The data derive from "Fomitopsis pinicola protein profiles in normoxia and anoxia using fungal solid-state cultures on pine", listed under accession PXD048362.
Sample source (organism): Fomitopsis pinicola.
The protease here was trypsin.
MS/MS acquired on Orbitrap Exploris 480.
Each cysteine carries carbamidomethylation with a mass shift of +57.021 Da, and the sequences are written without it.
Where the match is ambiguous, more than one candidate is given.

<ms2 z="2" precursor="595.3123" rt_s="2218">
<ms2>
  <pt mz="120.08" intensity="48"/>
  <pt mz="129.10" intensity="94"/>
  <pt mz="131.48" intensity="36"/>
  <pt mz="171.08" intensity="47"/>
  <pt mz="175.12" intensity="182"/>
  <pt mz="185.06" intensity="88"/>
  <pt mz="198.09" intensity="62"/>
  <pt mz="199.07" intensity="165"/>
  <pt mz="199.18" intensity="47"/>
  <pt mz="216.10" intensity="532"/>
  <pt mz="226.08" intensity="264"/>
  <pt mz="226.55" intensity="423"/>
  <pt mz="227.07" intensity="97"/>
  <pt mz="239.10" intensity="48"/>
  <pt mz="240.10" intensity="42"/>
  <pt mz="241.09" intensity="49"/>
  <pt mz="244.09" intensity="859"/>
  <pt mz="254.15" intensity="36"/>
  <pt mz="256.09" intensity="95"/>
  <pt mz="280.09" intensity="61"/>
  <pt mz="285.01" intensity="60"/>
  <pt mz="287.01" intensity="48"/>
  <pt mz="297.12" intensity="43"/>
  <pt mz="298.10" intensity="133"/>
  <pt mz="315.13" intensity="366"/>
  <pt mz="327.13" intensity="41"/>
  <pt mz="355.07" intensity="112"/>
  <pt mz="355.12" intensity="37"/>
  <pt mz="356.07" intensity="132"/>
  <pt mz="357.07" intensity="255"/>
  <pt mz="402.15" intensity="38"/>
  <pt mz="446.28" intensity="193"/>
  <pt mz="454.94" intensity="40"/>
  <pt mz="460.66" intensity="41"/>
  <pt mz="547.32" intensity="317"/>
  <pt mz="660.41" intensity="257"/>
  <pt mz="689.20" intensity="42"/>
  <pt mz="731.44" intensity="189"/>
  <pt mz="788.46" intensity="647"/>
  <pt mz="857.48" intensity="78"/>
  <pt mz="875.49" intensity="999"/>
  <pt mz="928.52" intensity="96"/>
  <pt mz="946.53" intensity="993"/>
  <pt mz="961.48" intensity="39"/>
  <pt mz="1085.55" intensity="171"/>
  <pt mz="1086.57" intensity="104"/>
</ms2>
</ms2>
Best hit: NEASGALTGLTR
Match probability: 99%
Not ruled out: none close
PTMs: none; Matched intensity: 71%; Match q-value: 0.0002; Measured neutral mass: 1188.610 Da; Order taken from the database: N1-E2, G9-T11
Assignments:
ion	m/z
y1	175.12
a2	216.10
b2-H2O	226.08
b2-NH3	227.07
b2	244.09
b3-H2O	297.12
b3-NH3	298.10
b3	315.13
y4	446.28
y5	547.32
y6	660.41
y7	731.44
y8	788.46
y9-H2O	857.48
y9	875.49
y10-H2O	928.52
y10	946.53